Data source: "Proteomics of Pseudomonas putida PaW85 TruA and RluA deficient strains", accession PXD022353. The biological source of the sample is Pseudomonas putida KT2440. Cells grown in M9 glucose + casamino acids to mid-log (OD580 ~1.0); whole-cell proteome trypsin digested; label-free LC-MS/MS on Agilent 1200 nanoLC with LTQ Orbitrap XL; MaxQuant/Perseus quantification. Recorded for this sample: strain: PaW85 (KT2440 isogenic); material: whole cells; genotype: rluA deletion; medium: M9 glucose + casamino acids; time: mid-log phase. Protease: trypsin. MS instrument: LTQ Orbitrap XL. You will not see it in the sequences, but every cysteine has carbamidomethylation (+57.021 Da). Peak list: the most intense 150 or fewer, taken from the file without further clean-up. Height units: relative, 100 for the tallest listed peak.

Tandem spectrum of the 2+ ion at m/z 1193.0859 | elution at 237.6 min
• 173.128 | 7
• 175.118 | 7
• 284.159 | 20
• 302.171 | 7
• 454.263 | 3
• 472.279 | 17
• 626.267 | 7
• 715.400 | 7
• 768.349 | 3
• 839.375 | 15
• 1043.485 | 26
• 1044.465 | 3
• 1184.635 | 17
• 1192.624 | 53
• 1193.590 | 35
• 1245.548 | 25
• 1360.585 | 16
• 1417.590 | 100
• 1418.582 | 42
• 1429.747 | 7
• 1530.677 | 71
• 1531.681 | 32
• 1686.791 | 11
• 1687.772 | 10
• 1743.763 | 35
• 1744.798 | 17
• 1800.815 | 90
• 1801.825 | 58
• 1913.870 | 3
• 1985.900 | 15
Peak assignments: 175.118 y1 +R, 626.267 y4 +CYQ, 768.349 y6 +AA, 839.375 y7 +A, 1043.485 y9 +GF, 1245.548 y11 +MA, 1360.585 y12 +D, 1417.590 y13 +G, 1530.677 y14 +I, 1686.791 y16 +GV, 1743.763 y17 +G, 1800.815 y18 +G, 1913.870 y19 +L, 302.171 b3 +TTV, 472.279 b5 +VA, 284.159 b3-H2O, 454.263 b5-H2O, 1418.582 y13 13C, 1531.681 y14 13C, 1801.825 y18 13C
Rank 1: TTVVALGGGVIGDMAGFAAACYQR (confident)
Molecular formula: C103H165N29O32S2
Explained intensity: 77%
Bonds covered: 14 of 23
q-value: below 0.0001
Organism: Pseudomonas putida